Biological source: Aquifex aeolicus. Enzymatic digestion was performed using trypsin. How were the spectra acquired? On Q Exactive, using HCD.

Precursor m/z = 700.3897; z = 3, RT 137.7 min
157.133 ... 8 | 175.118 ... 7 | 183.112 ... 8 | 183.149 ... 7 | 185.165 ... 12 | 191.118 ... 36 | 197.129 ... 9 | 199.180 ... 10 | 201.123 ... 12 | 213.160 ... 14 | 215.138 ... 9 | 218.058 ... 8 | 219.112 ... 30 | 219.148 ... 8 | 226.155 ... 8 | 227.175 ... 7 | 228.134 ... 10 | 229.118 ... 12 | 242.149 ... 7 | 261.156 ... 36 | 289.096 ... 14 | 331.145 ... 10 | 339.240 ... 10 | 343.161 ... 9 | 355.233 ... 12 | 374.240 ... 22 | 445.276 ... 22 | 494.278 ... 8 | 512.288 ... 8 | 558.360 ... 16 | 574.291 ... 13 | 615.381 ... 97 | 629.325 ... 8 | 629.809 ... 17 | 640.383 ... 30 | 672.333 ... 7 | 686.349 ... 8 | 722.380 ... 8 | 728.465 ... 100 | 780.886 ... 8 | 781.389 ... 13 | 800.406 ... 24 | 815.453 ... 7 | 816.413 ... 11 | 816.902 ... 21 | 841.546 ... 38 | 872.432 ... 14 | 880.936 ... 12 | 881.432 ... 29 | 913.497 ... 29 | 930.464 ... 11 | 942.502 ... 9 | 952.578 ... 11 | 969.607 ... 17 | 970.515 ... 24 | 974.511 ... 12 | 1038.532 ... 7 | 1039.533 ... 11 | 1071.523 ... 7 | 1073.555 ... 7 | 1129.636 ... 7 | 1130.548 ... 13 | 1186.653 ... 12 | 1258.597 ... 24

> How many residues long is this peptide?
It has 20 residues.

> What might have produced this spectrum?
KPIMGIC(cam)LGC(cam)QIIGLALGGK (confidence 0.99)

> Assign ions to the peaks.
* 261.156 = y3+
* 374.240 = y4+
* 445.276 = y5+
* 558.360 = y6+
* 615.381 = y7+
* 728.465 = y8+
* 841.546 = y9+
* 969.607 = y10+
* 1129.636 = y11+
* 1186.653 = y12+
* 226.155 = b2+
* 339.240 = b3+
* 640.383 = b6+
* 800.406 = b7+
* 913.497 = b8+
* 970.515 = b9+
* 1130.548 = b10+
* 1258.597 = b11+
* 629.809 = b11++
* 686.349 = b12++
* 952.578 = y10-NH3+
* 199.180 = int(II-CO)
* 218.058 = int(GC(cam))
* 227.175 = int(II)
* 228.134 = int(LGG)
* 242.149 = int(QI)
* 289.096 = int(C(cam)Q)
* 331.145 = int(GIC(cam))
* 355.233 = int(QII)
* 512.288 = int(PIMGI)

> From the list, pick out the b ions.
b2, b3, b6, b7, b8, b9, b10, b11 and b12.